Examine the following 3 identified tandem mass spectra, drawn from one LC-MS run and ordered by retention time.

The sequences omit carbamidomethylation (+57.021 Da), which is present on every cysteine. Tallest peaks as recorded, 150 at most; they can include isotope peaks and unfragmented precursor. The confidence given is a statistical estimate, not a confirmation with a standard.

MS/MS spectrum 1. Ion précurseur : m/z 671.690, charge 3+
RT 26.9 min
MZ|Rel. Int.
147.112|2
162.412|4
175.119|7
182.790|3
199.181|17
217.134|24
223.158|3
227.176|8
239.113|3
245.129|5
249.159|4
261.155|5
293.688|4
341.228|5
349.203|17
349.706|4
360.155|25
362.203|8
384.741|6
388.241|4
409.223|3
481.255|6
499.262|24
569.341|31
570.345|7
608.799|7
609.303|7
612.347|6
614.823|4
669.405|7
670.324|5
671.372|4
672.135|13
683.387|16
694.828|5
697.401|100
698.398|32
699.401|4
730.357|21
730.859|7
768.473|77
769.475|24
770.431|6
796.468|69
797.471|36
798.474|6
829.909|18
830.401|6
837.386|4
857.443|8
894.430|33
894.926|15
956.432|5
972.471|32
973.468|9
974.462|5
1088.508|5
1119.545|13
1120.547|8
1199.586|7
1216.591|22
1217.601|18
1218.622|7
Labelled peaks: y1+ (147.112); y2+ (261.155); y3+ (362.203); y4+ (499.262); y5+ (612.347); y6+ (683.387); y8+ (857.443); y9+ (972.471); y10+ (1119.545); y11+ (1216.591); y11++ (608.799); b3+ (341.228); b5+ (569.341); b6+ (697.401); b6++ (349.203); b7+ (796.468); y4-H2O+ (481.255); y11-NH3+ (1199.586); a6+ (669.405); a7+ (768.473); int(PF-CO) (217.134); int(HT) (239.113); int(PF) (245.129); int(PFD) (360.155); b6++ 13C (349.706); b5+ 13C (570.345); y11++ 13C (609.303); b6+ 13C (698.398); b6+ 13C2 (699.401); a7+ 13C (769.475); b7+ 13C (797.471); b7+ 13C2 (798.474); y9+ 13C (973.468); y10+ 13C (1120.547); y11+ 13C (1217.601)
Rank 1: IARVEQVPFDSSALHTNK isolated at M+1, 99%
Modifications: none | Formula: C88H142N26O28 | Backbone bonds with an ion: 13 of 17 | Measured neutral mass: 2012.048 Da (M+1 peak) | Residues whose order the peaks leave open: I1-R3, V4-E5

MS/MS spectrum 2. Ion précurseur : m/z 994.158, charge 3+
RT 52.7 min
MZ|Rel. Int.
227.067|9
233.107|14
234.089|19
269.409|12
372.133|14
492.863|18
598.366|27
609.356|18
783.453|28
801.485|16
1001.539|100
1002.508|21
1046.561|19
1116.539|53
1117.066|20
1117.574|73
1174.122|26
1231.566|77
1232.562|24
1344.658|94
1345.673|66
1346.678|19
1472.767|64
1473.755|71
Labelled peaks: y5+ (598.366); y8+ (783.453); y10+ (1001.539); y11+ (1116.539); y12+ (1231.566); y13+ (1344.658); y14+ (1472.767); y22++ (1117.066); b3-H2O+ (372.133); a2+ (234.089); y22++ 13C (1117.574); y12+ 13C (1232.562); y13+ 13C (1345.673); y13+ 13C2 (1346.678)
Rank 1: CTQDELAASAFLTVKLDDSMGGAPVQVR isolated at M+1, 90%
Modifications: only the fixed ones | Formula: C126H207N35O44S2 | Backbone bonds with an ion: 8 of 27 | Measured neutral mass: 2979.452 Da (M+1 peak) | Residues whose order the peaks leave open: C1-L6, A7-V14, S19-M20, G21-A23, P24-R28

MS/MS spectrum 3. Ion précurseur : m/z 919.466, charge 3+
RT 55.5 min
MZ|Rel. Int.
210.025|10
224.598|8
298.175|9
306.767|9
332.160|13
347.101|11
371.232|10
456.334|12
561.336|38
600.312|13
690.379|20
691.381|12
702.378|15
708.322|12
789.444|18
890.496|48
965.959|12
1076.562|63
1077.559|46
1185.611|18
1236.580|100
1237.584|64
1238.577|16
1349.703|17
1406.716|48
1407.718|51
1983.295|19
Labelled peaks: y5+ (561.336); y6+ (690.379); y7+ (789.444); y8+ (890.496); y10+ (1076.562); y11+ (1236.580); y13+ (1406.716); b3+ (371.232); b6+ (702.378); b10+ (1185.611); int(SPL) (298.175); int(PFS) (332.160); int(CGE) (347.101); y6+ 13C (691.381); y10+ 13C (1077.559); y11+ 13C (1237.584); y11+ 13C2 (1238.577); y13+ 13C (1407.718)
Rank 1: KLEPFSPLCIYGICGETVETALTR isolated at M+2, 90%
Modifications: only the fixed ones | Formula: C122H196N30O38S2 | Backbone bonds with an ion: 10 of 23 | Measured neutral mass: 2755.376 Da (M+2 peak) | Residues whose order the peaks leave open: K1-E3, P4-S6, P7-I10, G12-I13, G15-E16, T20-R24

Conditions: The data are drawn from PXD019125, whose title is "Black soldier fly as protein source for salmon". organism=Salmo salar. The study tested how diets with graded levels of black soldier fly larvae meal or paste, replacing part of the protein of a fishmeal and plant protein control diet, affect gut health, immune response and the skin mucus proteome of pre-smolt Atlantic salmon. Seven diets (two controls, three larvae meal levels, two larvae paste levels) were fed to triplicate tanks for seven weeks, and skin mucus from three fish per diet was analysed by label-free proteomics. Experimental condition: material: skin mucus; time: 7 weeks of feeding. Proteins were proteolysed with trypsin. Setup: Q Exactive, HCD.